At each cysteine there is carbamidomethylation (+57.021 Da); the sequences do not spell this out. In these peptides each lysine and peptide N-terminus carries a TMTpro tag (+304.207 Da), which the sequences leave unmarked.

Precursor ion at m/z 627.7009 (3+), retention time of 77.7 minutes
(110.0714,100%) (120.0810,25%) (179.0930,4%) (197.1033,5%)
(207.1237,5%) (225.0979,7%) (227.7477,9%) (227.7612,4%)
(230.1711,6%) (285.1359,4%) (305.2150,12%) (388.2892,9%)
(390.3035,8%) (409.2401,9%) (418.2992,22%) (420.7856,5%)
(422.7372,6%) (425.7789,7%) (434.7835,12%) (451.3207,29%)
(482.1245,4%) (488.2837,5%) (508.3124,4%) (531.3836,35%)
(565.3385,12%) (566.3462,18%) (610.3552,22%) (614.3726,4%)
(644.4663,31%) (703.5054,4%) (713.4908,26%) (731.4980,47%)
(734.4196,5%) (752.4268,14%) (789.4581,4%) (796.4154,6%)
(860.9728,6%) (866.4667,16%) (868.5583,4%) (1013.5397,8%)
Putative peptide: ILLSHFNWDK (confidence 99%)
Chemical formula: C77[13C]14H139N17[15N]4O21; Explained intensity: 81%; Cleavages seen: 9 of 9; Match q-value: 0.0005; Protein's organism: Homo sapiens; Observed mass: 1880.081 Da
Peak assignments:
(110.0714,100%) [immonium H] (120.0810,25%) [immonium F] (179.0930,4%) [?] (197.1033,5%) [internal SH-CO]
(207.1237,5%) [?] (225.0979,7%) [internal SH] (227.7477,9%) [?] (227.7612,4%) [?]
(230.1711,6%) [?] (285.1359,4%) [internal HF] (305.2150,12%) [cleaved tag] (388.2892,9%) [?]
(390.3035,8%) [a1] (409.2401,9%) [?] (418.2992,22%) [b1] (420.7856,5%) [?]
(422.7372,6%) [?] (425.7789,7%) [b5-H2O++] (434.7835,12%) [b5++] (451.3207,29%) [y1]
(482.1245,4%) [?] (488.2837,5%) [?] (508.3124,4%) [b6++] (531.3836,35%) [b2]
(565.3385,12%) [b7++] (566.3462,18%) [y2] (610.3552,22%) [?] (614.3726,4%) [?]
(644.4663,31%) [b3] (703.5054,4%) [a4] (713.4908,26%) [b4-H2O] (731.4980,47%) [b4]
(734.4196,5%) [y3-H2O] (752.4268,14%) [y3] (789.4581,4%) [?] (796.4154,6%) [?]
(860.9728,6%) [?] (866.4667,16%) [y4] (868.5583,4%) [b5] (1013.5397,8%) [y5]

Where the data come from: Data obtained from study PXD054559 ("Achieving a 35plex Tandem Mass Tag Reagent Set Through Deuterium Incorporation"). Derived from Homo sapiens. Sample conditions: material: cells. Proteins were digested with trypsin. Fragmentation was carried out by HCD.